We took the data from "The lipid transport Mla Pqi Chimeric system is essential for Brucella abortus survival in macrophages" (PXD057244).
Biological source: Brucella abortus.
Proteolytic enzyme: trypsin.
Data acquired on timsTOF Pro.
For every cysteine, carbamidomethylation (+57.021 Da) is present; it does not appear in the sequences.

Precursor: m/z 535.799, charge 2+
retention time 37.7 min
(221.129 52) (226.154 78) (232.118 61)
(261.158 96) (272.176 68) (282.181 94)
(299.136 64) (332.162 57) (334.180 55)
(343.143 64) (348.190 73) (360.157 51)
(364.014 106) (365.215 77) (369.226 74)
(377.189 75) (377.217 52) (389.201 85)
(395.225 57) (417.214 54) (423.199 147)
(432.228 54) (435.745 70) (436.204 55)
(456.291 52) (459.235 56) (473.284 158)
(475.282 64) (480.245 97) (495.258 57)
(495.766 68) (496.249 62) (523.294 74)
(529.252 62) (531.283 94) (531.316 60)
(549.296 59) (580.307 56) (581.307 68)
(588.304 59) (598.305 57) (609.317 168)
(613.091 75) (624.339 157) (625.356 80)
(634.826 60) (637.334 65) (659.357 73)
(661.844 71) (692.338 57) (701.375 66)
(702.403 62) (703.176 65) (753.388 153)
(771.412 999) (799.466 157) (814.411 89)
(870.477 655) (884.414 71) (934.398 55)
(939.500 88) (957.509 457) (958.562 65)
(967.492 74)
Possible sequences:
1. LSVFTQFTK (99%)
Chemical formula: C51H79N11O14
Calculated mass: 1069.5808 Da
Source protein: PRC-barrel domain-containing protein (BruAb1_1649, Q57BL5)
Location: 244-252
Organism: Brucella abortus
Observed mass: 1069.583 Da
Stretches of unproven order: F7-K9
Identified fragments:
| m/z | ion |
|---|---|
| 282.181 | b3-H2O |
| 334.180 | int. SVF |
| 377.217 | y3-H2O |
| 395.225 | y3 |
| 435.745 | y7^2 |
| 523.294 | y4 |
| 624.339 | y5 |
| 659.357 | b6-NH3 |
| 753.388 | y6-H2O |
| 771.412 | y6 |
| 870.477 | y7 |
| 939.500 | y8-H2O |
| 957.509 | y8 |